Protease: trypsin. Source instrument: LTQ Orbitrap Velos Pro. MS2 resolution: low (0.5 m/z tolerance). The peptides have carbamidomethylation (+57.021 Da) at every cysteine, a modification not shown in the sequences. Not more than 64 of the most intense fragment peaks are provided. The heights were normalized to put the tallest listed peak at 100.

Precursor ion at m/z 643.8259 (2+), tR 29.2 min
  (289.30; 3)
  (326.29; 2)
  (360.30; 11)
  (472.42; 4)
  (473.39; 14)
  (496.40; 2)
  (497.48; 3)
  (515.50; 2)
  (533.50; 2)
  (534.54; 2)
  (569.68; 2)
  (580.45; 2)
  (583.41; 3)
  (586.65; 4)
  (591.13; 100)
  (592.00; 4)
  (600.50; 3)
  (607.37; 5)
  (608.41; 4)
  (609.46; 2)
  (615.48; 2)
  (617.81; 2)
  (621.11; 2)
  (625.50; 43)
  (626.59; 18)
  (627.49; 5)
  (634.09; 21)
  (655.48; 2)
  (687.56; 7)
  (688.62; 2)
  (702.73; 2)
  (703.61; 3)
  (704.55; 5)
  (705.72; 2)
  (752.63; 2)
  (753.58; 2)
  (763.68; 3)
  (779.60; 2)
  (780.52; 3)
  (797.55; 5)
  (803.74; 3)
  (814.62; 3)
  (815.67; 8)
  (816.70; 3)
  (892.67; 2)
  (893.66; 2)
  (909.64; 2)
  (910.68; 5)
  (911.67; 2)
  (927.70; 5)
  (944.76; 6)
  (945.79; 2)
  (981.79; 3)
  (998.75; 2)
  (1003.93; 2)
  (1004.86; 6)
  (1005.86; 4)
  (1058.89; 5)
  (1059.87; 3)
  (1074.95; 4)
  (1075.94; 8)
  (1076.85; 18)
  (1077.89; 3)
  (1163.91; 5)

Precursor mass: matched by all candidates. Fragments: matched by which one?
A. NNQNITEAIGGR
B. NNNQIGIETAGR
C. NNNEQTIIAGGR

Option: C; peptide: NNNEQTIIAGGR. b and y ions with a match: 8 for A, 7 for B and 13 for C.

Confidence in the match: almost certain
Identified fragments:
289.30: y(3)
326.29: b(3)-NH3
360.30: y(4)
472.42: b(4)
473.39: y(5)
583.41: b(5)-NH3
586.65: y(6)
600.50: b(5)
687.56: y(7)
688.62: y(7) iso1
814.62: b(7)
815.67: y(8)
816.70: y(8) iso1
909.64: b(8)-H2O
910.68: b(8)-NH3
911.67: b(8)-NH3 iso1
944.76: y(9)
945.79: y(9) iso1
981.79: b(9)-NH3
998.75: b(9)
1058.89: y(10)
1059.87: y(10) iso1